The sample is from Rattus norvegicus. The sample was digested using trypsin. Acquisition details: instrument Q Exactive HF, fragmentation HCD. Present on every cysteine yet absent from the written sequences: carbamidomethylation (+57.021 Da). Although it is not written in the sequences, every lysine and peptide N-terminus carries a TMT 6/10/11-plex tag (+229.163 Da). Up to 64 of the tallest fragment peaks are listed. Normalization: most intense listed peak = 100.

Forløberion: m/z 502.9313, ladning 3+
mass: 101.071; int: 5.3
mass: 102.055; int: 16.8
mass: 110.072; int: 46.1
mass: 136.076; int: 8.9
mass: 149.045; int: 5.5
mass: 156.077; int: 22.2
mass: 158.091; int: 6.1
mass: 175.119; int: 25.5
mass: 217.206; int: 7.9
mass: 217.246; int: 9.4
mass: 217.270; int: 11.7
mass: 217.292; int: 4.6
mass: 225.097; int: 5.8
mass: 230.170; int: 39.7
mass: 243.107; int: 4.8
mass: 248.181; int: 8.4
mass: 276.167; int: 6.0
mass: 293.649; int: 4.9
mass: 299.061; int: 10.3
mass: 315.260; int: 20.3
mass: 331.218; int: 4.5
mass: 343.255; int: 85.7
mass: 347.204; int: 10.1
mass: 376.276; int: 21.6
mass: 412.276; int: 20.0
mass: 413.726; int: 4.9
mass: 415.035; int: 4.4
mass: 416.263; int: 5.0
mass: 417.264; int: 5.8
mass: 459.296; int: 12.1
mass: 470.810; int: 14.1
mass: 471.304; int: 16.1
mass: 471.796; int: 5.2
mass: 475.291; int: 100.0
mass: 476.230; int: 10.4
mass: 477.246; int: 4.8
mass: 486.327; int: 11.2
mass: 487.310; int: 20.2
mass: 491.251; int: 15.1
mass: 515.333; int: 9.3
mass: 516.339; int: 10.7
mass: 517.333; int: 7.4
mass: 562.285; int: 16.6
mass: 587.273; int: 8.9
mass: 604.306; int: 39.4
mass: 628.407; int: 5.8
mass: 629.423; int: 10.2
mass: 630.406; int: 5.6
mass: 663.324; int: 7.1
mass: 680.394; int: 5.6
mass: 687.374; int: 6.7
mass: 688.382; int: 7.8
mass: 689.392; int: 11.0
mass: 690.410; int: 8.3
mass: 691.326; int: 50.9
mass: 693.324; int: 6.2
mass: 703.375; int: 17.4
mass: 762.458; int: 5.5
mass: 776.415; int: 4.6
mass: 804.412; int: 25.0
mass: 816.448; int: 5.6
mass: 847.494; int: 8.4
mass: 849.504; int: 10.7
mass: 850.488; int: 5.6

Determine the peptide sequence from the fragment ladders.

The precursor ion at m/z 502.9313 carries charge 3+, so its neutral mass is 1505.772 Da.

y fragments, read from the C-terminus, starting with one water and one proton (19.018):
y1 175.119: +156.101 = R
y2 276.167: +101.048 = T
y3 347.204: +71.037 = A
y5 604.306: +257.102 = possibly A + W, or C(+57.02) + P, or E + Q
y6 703.375: +99.069 = V
Last y ion to whole peptide (MH+): 803.40 = a stretch that the mass alone does not identify

b-ion series, N-terminus onward, starting at 1.007 (a proton):
b1 331.218: +330.211 = T with the terminal +229.16
b2 491.251: +160.033 = C(+57.02)
b3 562.285: +71.034 = A
b4 691.326: +129.041 = E
b5 804.412: +113.086 = L/I

Combined: TCAELV<257.102>ATR. These steps give only the mass of each gap. Read L as L or I.

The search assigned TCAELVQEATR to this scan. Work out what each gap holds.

QE weighs 257.101, for the gap of 257.102.
Peptide mass: 1505.771 Da (calculated).

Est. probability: 0.99
Annotated peaks:
175.12,y_1
276.17,y_2
347.20,y_3
604.31,y_5
703.38,y_6
331.22,b_1
491.25,b_2
562.29,b_3
691.33,b_4
804.41,b_5
158.09,y_1-NH3
587.27,y_5-NH3
293.65,y_5-H2O++
776.42,a_5
101.07,imm Q
102.06,imm E
230.17,tag ion